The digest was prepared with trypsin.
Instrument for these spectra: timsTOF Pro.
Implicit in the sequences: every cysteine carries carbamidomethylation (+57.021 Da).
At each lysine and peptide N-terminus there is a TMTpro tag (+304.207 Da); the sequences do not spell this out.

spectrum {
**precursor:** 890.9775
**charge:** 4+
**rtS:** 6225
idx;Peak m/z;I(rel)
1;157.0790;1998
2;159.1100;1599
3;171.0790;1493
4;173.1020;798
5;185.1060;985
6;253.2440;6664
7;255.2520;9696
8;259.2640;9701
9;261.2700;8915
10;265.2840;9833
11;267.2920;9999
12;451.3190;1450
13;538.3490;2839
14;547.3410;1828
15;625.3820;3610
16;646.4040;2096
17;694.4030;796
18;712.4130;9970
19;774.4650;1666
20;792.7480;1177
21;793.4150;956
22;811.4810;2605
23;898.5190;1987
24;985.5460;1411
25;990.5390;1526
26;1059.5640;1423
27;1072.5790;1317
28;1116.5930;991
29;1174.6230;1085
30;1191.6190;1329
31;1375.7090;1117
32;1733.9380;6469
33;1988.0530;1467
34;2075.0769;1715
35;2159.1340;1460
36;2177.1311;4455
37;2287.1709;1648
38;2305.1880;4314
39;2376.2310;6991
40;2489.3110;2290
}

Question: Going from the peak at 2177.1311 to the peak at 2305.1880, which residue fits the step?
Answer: Taking the difference yields 128.0569, in agreement with glutamine (Q), residue mass 128.0586.

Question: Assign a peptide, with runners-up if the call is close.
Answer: IEVQDTSGGTTALRPSASTQALSSSVSSSK
Posterior probability: 99%

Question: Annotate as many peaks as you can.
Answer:
  451.3190 y1
  538.3490 y2
  547.3410 b2
  625.3820 y3
  646.4040 b3
  694.4030 y4-H2O
  712.4130 y4
  774.4650 b4
  811.4810 y5
  898.5190 y6
  985.5460 y7
  990.5390 b6
  1059.5640 b7-H2O
  1072.5790 y8
  1116.5930 b8-H2O
  1191.6190 b9
  1375.7090 b25^2+
  1733.9380 b14
  2159.1340 b19-H2O
  2177.1311 b19
  2287.1709 b20-H2O
  2305.1880 b20
  2376.2310 b21
  2489.3110 b22

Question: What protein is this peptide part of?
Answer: DNA damage-binding protein 1 (Ddb1, A0A9J7FL88), residues 752 to 781.

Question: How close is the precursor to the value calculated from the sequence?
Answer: Calc. m/z 890.9779, error -0.5 ppm.

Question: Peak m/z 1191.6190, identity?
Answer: Peak m/z 1191.6190 -> b9: the first 9 residues (IEVQDTSGG), charge 1+.